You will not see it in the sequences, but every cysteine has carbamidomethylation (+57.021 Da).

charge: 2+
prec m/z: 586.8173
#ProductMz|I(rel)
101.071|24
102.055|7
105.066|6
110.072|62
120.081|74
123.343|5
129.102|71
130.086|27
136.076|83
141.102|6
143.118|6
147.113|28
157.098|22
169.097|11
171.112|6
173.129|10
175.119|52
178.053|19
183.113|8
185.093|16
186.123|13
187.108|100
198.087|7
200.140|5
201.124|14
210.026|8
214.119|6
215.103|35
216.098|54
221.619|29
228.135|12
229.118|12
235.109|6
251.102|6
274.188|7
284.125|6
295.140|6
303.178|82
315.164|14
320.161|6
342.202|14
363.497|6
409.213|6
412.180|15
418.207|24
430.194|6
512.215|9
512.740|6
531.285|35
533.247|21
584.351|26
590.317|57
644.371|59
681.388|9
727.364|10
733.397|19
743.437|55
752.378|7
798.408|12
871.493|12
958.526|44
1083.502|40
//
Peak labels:
- 101.071: Q immonium
- 102.055: E immonium
- 175.119: y1
- 187.108: a2
- 215.103: b2
- 284.125: b3-H2O
- 315.164: int VSQ
- 412.180: b4-H2O
- 418.207: y3
- 430.194: b4
- 531.285: y4
- 644.371: y5
- 743.437: y6
- 871.493: y7
- 958.526: y8
First choice: DVSQVLLNER 0.99
Modifications: none
Elemental formula: C49H85N15O18
Calculated mass: 1171.6197 Da
Explained intensity: 33%
Backbone bonds with an ion: 7 of 9
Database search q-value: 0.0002
Residues whose order the peaks leave open: D1-V2, N8-E9

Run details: Peptides were generated by digestion with trypsin. The mass spectrometer was Orbitrap Fusion. These are deconvoluted peaks, so an ion of higher charge, the precursor included, can appear at its 1+ m/z.